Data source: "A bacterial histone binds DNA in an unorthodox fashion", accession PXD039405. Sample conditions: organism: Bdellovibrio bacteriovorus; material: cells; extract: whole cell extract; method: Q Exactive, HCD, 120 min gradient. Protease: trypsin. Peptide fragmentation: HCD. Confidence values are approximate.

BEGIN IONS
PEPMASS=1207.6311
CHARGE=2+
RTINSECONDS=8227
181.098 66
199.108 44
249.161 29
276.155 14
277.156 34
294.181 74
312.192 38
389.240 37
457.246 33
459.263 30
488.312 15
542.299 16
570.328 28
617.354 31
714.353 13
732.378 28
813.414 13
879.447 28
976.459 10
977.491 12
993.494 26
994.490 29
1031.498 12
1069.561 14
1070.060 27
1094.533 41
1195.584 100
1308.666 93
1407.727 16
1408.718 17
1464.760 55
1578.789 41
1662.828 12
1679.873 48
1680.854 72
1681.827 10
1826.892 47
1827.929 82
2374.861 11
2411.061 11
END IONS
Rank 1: YLPTIFTNGVITTNFDEVLEK (very strong, 99%)
Modifications: none
Formula: C112H172N24O35
Error: +2.5 ppm
Taxon: Bdellovibrio bacteriovorus
Precursor neutral mass: 2413.248 Da
Assigned peaks:
* 181.10 = int PT-18
* 199.11 = int PT
* 249.16 = a2
* 276.16 = y2
* 277.16 = b2
* 294.18 = int LPT-18
* 312.19 = int LPT
* 389.24 = y3
* 457.25 = b4-18
* 459.26 = int PTIF
* 488.31 = y4
* 570.33 = b5-18
* 617.35 = y5
* 714.35 = y6-18
* 732.38 = y6
* 879.45 = y7
* 976.46 = y8-17
* 993.49 = y8
* 994.49 = y8 iso1
* 1069.56 = y19^2
* 1070.06 = y19^2 iso1
* 1094.53 = y9
* 1195.58 = y10
* 1308.67 = y11
* 1407.73 = y12
* 1464.76 = y13
* 1578.79 = y14
* 1662.83 = y15-17
* 1679.87 = y15
* 1826.89 = y16